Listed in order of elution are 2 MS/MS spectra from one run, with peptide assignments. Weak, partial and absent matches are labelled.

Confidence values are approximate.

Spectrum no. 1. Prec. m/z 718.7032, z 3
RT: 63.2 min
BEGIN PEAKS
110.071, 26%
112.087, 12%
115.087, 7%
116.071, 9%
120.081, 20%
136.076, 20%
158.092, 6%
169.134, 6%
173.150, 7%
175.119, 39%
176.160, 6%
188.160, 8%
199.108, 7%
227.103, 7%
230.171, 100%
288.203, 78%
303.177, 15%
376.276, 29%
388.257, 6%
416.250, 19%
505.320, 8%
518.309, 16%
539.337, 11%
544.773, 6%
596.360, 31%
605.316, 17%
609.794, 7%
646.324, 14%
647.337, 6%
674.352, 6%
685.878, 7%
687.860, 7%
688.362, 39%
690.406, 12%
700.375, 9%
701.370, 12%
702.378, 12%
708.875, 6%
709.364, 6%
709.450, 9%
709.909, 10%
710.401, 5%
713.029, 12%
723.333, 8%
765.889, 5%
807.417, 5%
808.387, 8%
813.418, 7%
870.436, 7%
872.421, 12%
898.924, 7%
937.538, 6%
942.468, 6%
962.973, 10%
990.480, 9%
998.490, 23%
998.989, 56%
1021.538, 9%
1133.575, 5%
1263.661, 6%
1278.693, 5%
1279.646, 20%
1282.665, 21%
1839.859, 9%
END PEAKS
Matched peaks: none made
Candidate peptides: unidentified

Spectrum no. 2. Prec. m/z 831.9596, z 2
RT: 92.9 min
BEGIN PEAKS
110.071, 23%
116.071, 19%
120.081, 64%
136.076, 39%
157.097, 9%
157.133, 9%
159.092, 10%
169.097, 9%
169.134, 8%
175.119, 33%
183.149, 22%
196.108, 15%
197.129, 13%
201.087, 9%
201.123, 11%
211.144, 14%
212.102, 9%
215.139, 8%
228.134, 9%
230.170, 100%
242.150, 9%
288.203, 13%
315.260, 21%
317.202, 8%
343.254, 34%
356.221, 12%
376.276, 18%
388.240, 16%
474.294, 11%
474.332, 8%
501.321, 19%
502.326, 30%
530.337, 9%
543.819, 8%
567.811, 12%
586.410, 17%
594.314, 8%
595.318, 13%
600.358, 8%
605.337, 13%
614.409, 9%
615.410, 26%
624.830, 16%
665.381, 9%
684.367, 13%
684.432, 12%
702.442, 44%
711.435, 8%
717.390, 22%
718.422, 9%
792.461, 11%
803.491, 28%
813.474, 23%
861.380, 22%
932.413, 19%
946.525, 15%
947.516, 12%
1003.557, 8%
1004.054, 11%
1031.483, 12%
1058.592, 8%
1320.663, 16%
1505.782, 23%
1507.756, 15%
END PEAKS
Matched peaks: {"175.119": "y1+", "288.203": "y2+", "717.390": "y6+", "1058.592": "y9+", "595.318": "y10++", "1320.663": "y11+", "343.254": "b1+", "474.294": "b2+", "605.337": "b3+", "718.422": "b4+", "946.525": "b6+", "315.260": "a1+", "230.170": "tag ion", "947.516": "b6+ isotope"}
Candidate peptides:
#1 (tmt)-LMMLLDAQTELR (probable)
Modifications: a TMT 6/10/11-plex tag on the N-terminus
Monoisotopic mass: 1661.9047 Da
Share of listed intensity explained: 29%
Cleavages seen: 7 of 11

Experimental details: Source species: Synechococcus elongatus PCC 7942 = FACHB-805. Pellet and supernatant proteins chloroform-methanol extracted, trypsin digested, TMT labelled and fractionated; nano C18 Reprosil column, 180 min ACN gradient, Orbitrap Fusion Lumos DDA top20 HCD. Sample details: strain: PCC 7942; time: dawn; extract: soluble supernatant fraction. Cleaved with trypsin. Acquisition: HCD on Orbitrap Fusion Lumos.